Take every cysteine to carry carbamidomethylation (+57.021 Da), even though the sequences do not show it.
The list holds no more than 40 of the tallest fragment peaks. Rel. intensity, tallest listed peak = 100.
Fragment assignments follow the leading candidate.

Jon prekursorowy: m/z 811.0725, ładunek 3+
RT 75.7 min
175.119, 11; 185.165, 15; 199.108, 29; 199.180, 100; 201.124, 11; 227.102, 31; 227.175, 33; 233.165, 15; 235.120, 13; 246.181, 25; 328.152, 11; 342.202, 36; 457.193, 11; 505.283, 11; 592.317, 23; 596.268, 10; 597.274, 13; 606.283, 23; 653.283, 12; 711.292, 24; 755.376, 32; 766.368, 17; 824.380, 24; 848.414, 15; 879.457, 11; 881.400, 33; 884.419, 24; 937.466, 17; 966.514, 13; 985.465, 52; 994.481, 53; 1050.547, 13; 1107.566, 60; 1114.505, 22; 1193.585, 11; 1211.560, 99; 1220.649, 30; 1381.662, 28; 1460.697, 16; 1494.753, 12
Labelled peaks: y2 +VK = 246.181 | y4 +CV = 505.283 | y5 +S = 592.317 | y6 +Y = 755.376 | y7 +E = 884.419 | y8 +T = 985.465 | y9 +E = 1114.505 | y10 +P = 1211.560 | y10^2 = 606.283 | y12 +GI = 1381.662 | y13 +L = 1494.753 | b2 +LL = 227.175 | b3 +D = 342.202 | b8 = 937.466 | b9 +L = 1050.547 | b10 +G = 1107.566 | b11 +I = 1220.649 | y10-18^2 = 597.274 | a2 = 199.180 | PE-28 internal = 199.108 | PE internal = 227.102 | PET internal = 328.152 | PETE internal = 457.193
Sequences that fit:
1. LLDLDTEHLGIPETEYSCVVK, high
Formula: C107H171N25O37S
Calculated monoisotopic mass: 2430.1988 Da
Cleavages seen: 13 of 20
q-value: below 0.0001
Protein: DNA sliding clamp PCNA (DPMN_027015, A0A9D4LUG0)
Location: 118-138
Organism: Dreissena polymorpha

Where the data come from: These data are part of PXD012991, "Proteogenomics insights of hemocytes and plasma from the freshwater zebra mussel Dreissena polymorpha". The sample under study is from Dreissena polymorpha. Protease for the digest: trypsin. Instrument = Q Exactive.